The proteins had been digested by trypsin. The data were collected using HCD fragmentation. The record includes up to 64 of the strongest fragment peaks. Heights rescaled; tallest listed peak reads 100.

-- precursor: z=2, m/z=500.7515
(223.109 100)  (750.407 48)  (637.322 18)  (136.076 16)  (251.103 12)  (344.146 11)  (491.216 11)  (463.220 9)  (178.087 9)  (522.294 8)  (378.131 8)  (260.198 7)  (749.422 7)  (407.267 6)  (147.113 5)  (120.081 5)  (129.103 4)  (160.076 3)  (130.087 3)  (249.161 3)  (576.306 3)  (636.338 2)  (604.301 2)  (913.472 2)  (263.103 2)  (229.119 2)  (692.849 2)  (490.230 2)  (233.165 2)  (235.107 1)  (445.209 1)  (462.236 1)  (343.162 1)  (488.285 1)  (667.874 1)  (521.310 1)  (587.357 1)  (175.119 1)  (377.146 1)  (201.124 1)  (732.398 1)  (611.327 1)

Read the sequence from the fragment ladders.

Converting the precursor at m/z 500.7515 (2+) to neutral mass gives 999.488 Da.

Take water plus a proton (19.018) as the start and read the y series from the C-terminus:
y1 147.113: +128.095 = K
y2 260.198: +113.085 = L/I
y3 407.267: +147.069 = F
y4 522.294: +115.027 = a gap consistent with D
y5 637.322: +115.028 = D
y6 750.407: +113.085 = L/I
y7 913.472: +163.065 = Y
Step from the last y ion to MH+: 87.02 = S

Putting the steps together: SYLD<gap 115.027>FLK. This is not a full sequence. L is written for L/I.

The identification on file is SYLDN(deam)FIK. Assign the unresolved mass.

115.027 = N(deam) (calculated 115.027)
Calculated mass 999.491 Da; observed 999.488 Da.

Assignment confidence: very strong
Fragment matches:
147.113 y1
260.198 y2
407.267 y3
522.294 y4
637.322 y5
750.407 y6
913.472 y7
251.103 b2
129.103 y1-18
130.087 y1-17
732.398 y6-18
223.109 a2
201.124 internal LD-28
229.119 internal LD
235.107 internal N(deam)F-28
263.103 internal N(deam)F
344.146 internal LDN(deam)
378.131 internal DN(deam)F
491.216 internal LDN(deam)F
120.081 F immonium
136.076 Y immonium